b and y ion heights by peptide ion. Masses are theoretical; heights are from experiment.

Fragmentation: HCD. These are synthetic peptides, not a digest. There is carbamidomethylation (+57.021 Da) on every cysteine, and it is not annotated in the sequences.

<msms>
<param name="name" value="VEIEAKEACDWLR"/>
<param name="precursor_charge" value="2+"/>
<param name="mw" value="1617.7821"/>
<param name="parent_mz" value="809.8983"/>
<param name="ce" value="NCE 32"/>
<Mz>175.1190 229.1183 288.2030 342.2024 471.2449 474.2823 539.2609 542.2820 574.7795 589.3093 639.3008 670.3770 695.8428 749.3399 760.3641 799.4196 820.3770 870.4567 949.4196 1077.5146 1145.5143 1148.5518 1277.5942 1390.6783 1444.6777</Mz>
<RelativeIntensity>18 83 4 23 16 40 14 8 28 7 19 3 57 21 18 9 58 3 100 59 7 63 43 14 1</RelativeIntensity>
<annotation>"y1" "b2" "y2" "b3" "b4" "y3" "y8++" "b5" "y9++" "y4" "y10++" "b6" "y11++" "y5" "y12++" "b7" "y6" "b8" "y7" "y8" "b10" "y9" "y10" "y11" "b12"</annotation>
</msms>

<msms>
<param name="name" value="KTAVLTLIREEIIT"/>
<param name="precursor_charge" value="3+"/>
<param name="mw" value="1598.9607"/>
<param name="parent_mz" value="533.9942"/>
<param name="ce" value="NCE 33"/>
<Mz>120.0655 230.1499 233.1496 301.1870 307.6972 400.2554 498.8318 513.3395 563.3531 614.3872 627.8745 684.4165 727.4713 740.9585 760.4199 840.5553 873.5040 1254.7416 1367.8257</Mz>
<RelativeIntensity>57 5 10 3 1 6 2 6 4 9 100 50 5 4 1 1 1 8 4</RelativeIntensity>
<annotation>"y1" "b2" "y2" "b3" "b6++" "b4" "b9++" "b5" "b10++" "b6" "b11++" "b12++" "b7" "b13++" "y6" "b8" "y7" "b11" "b12"</annotation>
</msms>

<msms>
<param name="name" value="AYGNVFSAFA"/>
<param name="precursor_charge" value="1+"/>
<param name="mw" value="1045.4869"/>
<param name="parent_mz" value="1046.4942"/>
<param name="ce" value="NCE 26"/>
<Mz>235.1077 237.1234 292.1292 308.1605 395.1925 406.1721 505.2405 542.2609 641.3293 652.3090 739.3409 810.3781 812.3937 957.4465</Mz>
<RelativeIntensity>16 12 4 7 4 36 100 26 6 50 26 66 4 35</RelativeIntensity>
<annotation>"b2" "y2" "b3" "y3" "y4" "b4" "b5" "y5" "y6" "b6" "b7" "b8" "y8" "b9"</annotation>
</msms>

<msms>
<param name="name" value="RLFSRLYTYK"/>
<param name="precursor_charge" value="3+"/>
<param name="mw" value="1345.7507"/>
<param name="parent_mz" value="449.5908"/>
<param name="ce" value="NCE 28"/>
<Mz>147.1128 270.1924 310.1761 330.7007 344.1892 387.2427 411.2238 417.2609 468.7743 504.2929 519.2982 539.2900 574.2871 595.8320 600.8298 687.3712 1037.5891 1077.5728</Mz>
<RelativeIntensity>36 2 10 11 1 6 4 3 26 2 95 3 5 5 100 4 2 1</RelativeIntensity>
<annotation>"y1" "b2" "y2" "b5++" "y5++" "b6++" "y3" "b3" "b7++" "b4" "b8++" "y8++" "y4" "y9++" "b9++" "y5" "b8" "y8"</annotation>
</msms>